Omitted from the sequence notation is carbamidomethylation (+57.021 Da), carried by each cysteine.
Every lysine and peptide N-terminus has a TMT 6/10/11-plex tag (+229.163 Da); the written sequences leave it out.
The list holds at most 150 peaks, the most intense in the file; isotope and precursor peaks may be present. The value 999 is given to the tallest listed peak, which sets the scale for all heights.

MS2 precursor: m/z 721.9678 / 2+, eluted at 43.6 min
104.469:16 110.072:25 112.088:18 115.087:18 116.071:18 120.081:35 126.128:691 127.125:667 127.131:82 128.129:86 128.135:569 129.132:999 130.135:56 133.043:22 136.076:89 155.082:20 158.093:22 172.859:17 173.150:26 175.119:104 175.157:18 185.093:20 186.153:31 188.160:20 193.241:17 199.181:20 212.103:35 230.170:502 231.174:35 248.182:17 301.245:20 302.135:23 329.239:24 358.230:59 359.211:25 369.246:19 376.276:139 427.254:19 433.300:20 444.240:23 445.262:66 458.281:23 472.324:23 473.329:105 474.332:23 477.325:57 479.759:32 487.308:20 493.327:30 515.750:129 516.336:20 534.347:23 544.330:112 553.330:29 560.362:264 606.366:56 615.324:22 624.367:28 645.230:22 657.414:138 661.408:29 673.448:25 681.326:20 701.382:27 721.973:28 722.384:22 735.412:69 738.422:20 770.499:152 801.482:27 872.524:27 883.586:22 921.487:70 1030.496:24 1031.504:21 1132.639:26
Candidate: QSVLLIPSK [firm]
Precursor error: -4.4 ppm; Explained intensity: 73%; Cleavages seen: 7 of 8; Protein: Apolipoprotein B-100 (apobb.2, A0A8M1RMK1); Protein positions: 1339-1347; Taxon: Danio rerio; Order not shown by the fragments: P7-S8
Interpreted peaks: 126.128 reporter; 127.125 reporter; 127.131 reporter; 128.129 reporter; 128.135 reporter; 129.132 reporter; 130.135 reporter; 230.170 cleaved tag; 231.174 cleaved tag M+1; 358.230 b1; 376.276 y1; 427.254 b2-H2O; 445.262 b2; 516.336 a3; 544.330 b3; 560.362 y3; 657.414 b4; 673.448 y4; 721.973 precursor 2+; 770.499 b5; 883.586 b6

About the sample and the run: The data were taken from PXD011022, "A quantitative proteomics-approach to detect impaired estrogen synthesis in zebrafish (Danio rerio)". organism=Danio rerio. Tissue homogenized in urea/thiourea/CHAPS/TEAB; TCEP reduction, iodoacetamide alkylation, overnight trypsin digestion; TMT-6plex labelling and pooling; nanoLC gradient 5–95% acetonitrile, data-dependent acquisition on Q Exactive. Conditions of this sample: material: testis; time: 21 days exposure. The protease used was trypsin. Mass spectrometer: Q Exactive.